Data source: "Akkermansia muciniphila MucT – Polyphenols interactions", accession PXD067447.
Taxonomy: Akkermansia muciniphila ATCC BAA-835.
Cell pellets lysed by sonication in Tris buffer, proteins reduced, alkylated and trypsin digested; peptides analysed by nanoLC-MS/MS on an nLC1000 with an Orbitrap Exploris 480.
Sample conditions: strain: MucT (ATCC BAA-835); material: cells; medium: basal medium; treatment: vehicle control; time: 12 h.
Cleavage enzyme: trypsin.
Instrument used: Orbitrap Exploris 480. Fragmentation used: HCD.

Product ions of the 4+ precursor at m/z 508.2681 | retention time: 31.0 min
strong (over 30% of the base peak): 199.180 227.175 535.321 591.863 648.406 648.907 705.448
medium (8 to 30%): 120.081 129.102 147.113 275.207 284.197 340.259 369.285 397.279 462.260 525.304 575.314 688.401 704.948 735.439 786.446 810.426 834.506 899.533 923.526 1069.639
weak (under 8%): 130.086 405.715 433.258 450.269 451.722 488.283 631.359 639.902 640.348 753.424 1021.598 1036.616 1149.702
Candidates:
* YRPLTFDDVLGQDHVVR	low, 60%
Neutral mass: 2029.043 Da
Assigned peaks:
| m/z | ion |
|---|---|
| 120.081 | immonium F |
| 405.715 | y7^2+ |
| 462.260 | y8^2+ |
| 631.359 | b5 |
| 810.426 | y7 |
Probable co-eluting peptide: ILLLGILPREEKK/3 at m/z 508.00, with y1 147.113, b2 227.175, y2 275.207, b3 340.259, y6 786.446, y7 899.533, y9 1069.639